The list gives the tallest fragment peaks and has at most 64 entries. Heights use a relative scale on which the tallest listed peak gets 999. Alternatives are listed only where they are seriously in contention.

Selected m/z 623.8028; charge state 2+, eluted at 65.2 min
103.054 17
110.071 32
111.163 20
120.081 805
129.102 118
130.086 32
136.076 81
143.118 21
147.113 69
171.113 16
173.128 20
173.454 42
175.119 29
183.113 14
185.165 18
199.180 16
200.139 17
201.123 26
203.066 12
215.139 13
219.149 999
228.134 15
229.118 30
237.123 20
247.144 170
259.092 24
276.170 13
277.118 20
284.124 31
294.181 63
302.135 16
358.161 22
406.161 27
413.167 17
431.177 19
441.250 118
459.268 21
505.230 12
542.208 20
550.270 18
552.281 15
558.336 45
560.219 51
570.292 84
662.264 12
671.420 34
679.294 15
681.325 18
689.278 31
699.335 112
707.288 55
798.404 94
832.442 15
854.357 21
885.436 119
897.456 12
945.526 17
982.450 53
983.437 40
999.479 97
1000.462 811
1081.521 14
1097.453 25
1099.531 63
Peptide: FVN(deam)SVEEFFK [almost certain, 99%]
PTMs: deamidation on N3 | Elemental formula: C60H83N11O18 | Monoisotopic mass: 1245.5918 Da | Precursor error: -0.6 ppm | Matched intensity: 82%
Peaks accounted for:
F immonium	120.081
y1-H2O	129.102
y1-NH3	130.086
y1	147.113
int. VE-CO	201.123
int. N(deam)S	203.066
a2	219.149
int. VE	229.118
b2	247.144
int. EE	259.092
y2-H2O	276.170
int. EF	277.118
int. VN(deam)S-H2O	284.124
y2	294.181
int. VN(deam)S	302.135
int. VEE	358.161
int. EEF	406.161
int. N(deam)SVE	431.177
y3	441.250
int. VEEF	505.230
y9(2+)	550.270
y4-H2O	552.281
y4	570.292
y5-H2O	681.325
y5	699.335
y6	798.404
y7	885.436
y8-H2O	982.450
y8-NH3	983.437
y8	1000.462
y9-H2O	1081.521
y9	1099.531

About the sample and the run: The study's record names Sulfurospirillum multivorans and Sulfurospirillum cavolei NBRC 109482. Experimental condition: material: cells; extract: crude extract, short SDS gel cleanup. Protease: trypsin. Run on Orbitrap Fusion, fragmented with HCD.